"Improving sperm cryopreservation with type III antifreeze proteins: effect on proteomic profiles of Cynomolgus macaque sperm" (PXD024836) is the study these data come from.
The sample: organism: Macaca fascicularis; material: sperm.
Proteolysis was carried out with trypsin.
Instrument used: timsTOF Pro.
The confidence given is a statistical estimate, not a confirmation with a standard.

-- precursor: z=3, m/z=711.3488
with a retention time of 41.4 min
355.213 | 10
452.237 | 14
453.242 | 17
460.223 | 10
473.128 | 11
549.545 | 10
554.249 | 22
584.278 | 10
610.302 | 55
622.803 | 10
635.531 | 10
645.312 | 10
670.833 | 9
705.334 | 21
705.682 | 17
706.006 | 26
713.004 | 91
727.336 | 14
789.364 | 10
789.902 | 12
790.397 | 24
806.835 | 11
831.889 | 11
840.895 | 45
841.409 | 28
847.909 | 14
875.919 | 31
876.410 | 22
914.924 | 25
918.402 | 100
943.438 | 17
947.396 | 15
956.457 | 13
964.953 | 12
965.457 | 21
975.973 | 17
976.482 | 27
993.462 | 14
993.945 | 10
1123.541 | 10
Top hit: QAT[Dehydrated]VGDINTERPGMLDFTGK
How sure: 0.25
Neutral mass: 2131.025 Da
Marked peaks:
355.213 | 10 unassigned
452.237 | 14 y4
453.242 | 17 unassigned
460.223 | 10 unassigned
473.128 | 11 unassigned
549.545 | 10 unassigned
554.249 | 22 b6
584.278 | 10 b11^2
610.302 | 55 unassigned
622.803 | 10 unassigned
635.531 | 10 unassigned
645.312 | 10 unassigned
670.833 | 9 unassigned
705.334 | 21 prec-18^3
705.682 | 17 prec-17^3
706.006 | 26 unassigned
713.004 | 91 unassigned
727.336 | 14 unassigned
789.364 | 10 unassigned
789.902 | 12 y14^2
790.397 | 24 unassigned
806.835 | 11 unassigned
831.889 | 11 b16-18^2
840.895 | 45 b16^2
841.409 | 28 unassigned
847.909 | 14 unassigned
875.919 | 31 y16^2
876.410 | 22 unassigned
914.924 | 25 unassigned
918.402 | 100 unassigned
943.438 | 17 unassigned
947.396 | 15 unassigned
956.457 | 13 b18-17^2
964.953 | 12 b18^2
965.457 | 21 y9
975.973 | 17 unassigned
976.482 | 27 unassigned
993.462 | 14 b19^2
993.945 | 10 unassigned
1123.541 | 10 unassigned